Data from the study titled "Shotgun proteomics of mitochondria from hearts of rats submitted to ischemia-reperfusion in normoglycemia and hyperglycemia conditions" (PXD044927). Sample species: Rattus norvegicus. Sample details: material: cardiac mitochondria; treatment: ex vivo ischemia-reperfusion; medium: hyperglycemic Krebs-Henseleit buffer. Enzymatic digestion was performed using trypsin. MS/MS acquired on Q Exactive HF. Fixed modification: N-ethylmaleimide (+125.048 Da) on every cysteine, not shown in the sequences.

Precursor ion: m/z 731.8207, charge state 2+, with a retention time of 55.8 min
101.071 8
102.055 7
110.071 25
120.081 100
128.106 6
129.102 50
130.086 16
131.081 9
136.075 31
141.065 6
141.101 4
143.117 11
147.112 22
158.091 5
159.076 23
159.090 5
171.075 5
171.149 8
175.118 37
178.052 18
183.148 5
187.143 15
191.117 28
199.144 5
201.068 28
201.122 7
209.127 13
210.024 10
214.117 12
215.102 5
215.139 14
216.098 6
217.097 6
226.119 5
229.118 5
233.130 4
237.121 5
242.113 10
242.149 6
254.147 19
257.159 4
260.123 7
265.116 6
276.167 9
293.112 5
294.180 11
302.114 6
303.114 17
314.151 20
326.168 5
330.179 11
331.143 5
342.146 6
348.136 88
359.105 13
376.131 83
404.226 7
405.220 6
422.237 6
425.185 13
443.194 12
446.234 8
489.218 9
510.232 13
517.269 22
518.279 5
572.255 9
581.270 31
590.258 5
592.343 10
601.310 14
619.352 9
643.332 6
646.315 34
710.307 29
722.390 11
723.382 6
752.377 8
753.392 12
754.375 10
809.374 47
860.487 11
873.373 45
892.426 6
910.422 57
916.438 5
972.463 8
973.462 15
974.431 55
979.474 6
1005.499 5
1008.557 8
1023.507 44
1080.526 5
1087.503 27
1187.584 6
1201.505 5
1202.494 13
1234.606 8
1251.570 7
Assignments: y1 at 175.118, y2 at 276.167, y4 at 510.232, y5 at 581.270, y6 at 710.307, y7 at 873.373, y9 at 1087.503, b2 at 376.131, b3 at 489.218, b4 at 590.258, y1-NH3 at 158.091, y4-CH4SO at 446.234, y5-CH4SO at 517.269, y6-CH4SO at 646.315, y7-CH4SO at 809.374, y8-CH4SO at 910.422, y9-CH4SO at 1023.507, y10-CH4SO at 1251.570, b4-H2O at 572.255, a2 at 348.136, internal CLT-H2O at 425.185, internal CLT at 443.194, Imm-E at 102.055, Imm-F at 120.081, Imm-Y at 136.075
Best hit: FCLTYEASM(ox)TR
Probability: 99%
Elemental formula: C63H95N15O21S2
Calculated monoisotopic mass: 1461.6268 Da
Precursor mass error: +0.0 ppm
Backbone bonds with an ion: 8 of 10
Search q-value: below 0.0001
Measured neutral mass: 1461.627 Da